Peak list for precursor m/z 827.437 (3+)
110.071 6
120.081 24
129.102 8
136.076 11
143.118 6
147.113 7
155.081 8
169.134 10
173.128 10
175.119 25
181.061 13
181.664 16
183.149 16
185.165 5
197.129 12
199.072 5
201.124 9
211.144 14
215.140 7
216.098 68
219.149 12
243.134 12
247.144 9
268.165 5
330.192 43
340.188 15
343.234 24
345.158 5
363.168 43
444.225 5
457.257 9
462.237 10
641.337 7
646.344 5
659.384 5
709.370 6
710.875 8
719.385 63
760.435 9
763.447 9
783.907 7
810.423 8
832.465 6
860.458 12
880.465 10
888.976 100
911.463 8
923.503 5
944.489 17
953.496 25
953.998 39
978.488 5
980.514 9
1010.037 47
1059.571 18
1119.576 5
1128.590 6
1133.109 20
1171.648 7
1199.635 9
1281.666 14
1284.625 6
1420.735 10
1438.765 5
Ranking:
1) SQFVIEPLEPGFGYTLGNSLRR (fairly confident)
Mods: none
Chemical formula: C113H174N30O33
Explained intensity: 70%
From protein: DNA-directed RNA polymerase subunit alpha (rpoA, P9WGZ1)
Location: 19-40
Organism: Mycobacterium tuberculosis
Order not fixed by the main ion series: S1-Q2, P7-L8, P10-R21
Annotated peaks: 175.119 = y1+; 719.385 = y13++; 783.907 = y14++; 888.976 = y16++; 953.496 = y17++; 1010.037 = y18++; 1059.571 = y19++; 1133.109 = y20++; 216.098 = b2+; 363.168 = b3+; 462.237 = b4+; 1420.735 = y13-NH3+; 710.875 = y13-NH3++; 880.465 = y16-NH3++; 944.489 = y17-H2O++; 199.072 = b2-NH3+; 345.158 = b3-H2O+; 444.225 = b4-H2O+; 155.081 = int. PG; 173.128 = int. SL-CO; 183.149 = int. PL-CO; 197.129 = int. TL-H2O; 201.124 = int. SL; 211.144 = int. PL; 215.140 = int. TL; 219.149 = int. FV-CO; 243.134 = int. IE; 247.144 = int. FV; 340.188 = int. IEP; 120.081 = imm. F; 136.076 = imm. Y; 953.998 = y17++ M+1

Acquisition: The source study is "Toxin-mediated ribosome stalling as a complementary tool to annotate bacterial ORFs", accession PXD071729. The sample was taken from Mycobacterium tuberculosis H37Rv. Protein cleavage by trypsin. The instrument was Orbitrap Eclipse.